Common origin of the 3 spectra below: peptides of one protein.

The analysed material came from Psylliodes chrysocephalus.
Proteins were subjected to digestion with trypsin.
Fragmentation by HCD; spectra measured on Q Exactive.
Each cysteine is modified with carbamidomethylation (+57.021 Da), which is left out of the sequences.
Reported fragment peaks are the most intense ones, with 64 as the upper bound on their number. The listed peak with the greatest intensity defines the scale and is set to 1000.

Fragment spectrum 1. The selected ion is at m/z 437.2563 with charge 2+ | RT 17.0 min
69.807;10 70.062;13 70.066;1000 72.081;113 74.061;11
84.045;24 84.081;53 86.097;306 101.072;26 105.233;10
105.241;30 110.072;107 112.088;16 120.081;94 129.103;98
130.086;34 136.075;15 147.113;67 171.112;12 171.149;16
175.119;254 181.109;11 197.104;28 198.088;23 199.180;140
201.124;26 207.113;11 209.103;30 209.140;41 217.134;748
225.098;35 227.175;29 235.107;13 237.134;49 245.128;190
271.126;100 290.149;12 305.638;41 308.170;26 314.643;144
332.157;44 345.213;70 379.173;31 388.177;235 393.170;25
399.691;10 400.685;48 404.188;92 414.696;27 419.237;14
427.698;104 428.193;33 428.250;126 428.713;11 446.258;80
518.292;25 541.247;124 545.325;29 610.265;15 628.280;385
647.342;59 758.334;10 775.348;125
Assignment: QSLVTPTK
Confidence in the match: 95%
Other contenders: nothing close
Assigned peaks:
70.066,imm(P)
86.097,imm(L/I)
428.250,b4
72.081,imm(V)
129.103,y1-H2O
446.258,y4
345.213,y3
147.113,y1
84.081,imm(K-NH3)
130.086,y1-NH3
545.325,y5
101.072,a1
84.045,imm(Q-NH3)
198.088,b2-H2O
74.061,imm(T)

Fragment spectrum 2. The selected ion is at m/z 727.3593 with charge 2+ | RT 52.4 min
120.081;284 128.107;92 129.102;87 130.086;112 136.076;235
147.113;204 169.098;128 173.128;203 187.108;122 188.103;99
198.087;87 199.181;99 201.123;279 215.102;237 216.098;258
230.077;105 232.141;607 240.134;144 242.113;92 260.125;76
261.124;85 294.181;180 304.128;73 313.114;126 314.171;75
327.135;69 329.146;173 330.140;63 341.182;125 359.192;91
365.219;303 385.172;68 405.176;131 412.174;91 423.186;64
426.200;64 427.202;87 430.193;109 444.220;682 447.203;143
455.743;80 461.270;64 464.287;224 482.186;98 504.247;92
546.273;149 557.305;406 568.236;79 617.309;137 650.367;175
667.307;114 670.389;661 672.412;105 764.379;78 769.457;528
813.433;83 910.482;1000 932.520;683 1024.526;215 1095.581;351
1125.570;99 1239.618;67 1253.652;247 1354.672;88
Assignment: VDNTNPYWVAFK
Confidence in the match: 99%
Other contenders: nothing close
Assigned peaks:
910.482,y7
365.219,y3
120.081,imm(F)
215.102,b2
136.076,imm(Y)
464.287,y4
1024.526,y8
147.113,y1
294.181,y2
650.367,y5
329.146,b3
546.273,internal PYWV
447.203,internal PYW
617.309,internal PYWVA
187.108,a2
130.086,y1-NH3
430.193,b4
1125.570,y9
129.102,y1-H2O
813.433,y6
455.743,y7^2+
764.379,internal PYWVAF
1239.618,y10
330.140,internal NTN

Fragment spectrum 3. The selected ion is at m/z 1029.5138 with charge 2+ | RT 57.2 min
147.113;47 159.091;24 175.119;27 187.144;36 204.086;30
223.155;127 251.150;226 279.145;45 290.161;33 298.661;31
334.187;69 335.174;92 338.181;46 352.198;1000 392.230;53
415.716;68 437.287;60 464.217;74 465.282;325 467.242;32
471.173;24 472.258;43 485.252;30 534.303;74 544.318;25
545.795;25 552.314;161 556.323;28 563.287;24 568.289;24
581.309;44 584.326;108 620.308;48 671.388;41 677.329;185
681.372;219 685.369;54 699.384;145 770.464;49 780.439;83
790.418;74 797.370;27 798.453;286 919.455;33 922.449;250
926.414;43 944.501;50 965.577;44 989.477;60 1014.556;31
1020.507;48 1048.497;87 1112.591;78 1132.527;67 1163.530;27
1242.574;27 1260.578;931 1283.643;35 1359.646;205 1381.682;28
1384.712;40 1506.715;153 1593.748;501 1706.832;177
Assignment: TIHISFVPDEEIGGVEGMK
Confidence in the match: 99%
Other contenders: nothing close
Assigned peaks:
352.198,b3
1260.578,y12
1593.748,y15
465.282,b4
798.453,b7
922.449,y17^2+
251.150,internal IH
681.372,b6-H2O
1359.646,y13
677.329,y7
1706.832,y16
552.314,b5
1506.715,y14
699.384,b6
223.155,internal IH-CO
335.174,y3
1048.497,y10
780.439,b7-H2O
464.217,y4
534.303,b5-H2O
790.418,y8
334.187,b3-H2O
437.287,a4
620.308,y6
1020.507,parent-H2O^2+
147.113,y1
338.181,internal HIS
671.388,a6
187.144,a2
919.455,y9
485.252,internal HISF
797.370,y15^2+
1163.530,y11
1242.574,y12-H2O
471.173,internal PDEE
563.287,y5

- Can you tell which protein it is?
  N-acyl-aliphatic-L-amino acid amidohydrolase (PSYICH_LOCUS15695, A0A9P0DDZ4).

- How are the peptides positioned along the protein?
  TIHISFVPDEEIGGVEGMK (142-160), QSLVTPTK (313-320), VDNTNPYWVAFK (321-332).

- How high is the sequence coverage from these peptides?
  39 of 410 residues, which is 10%.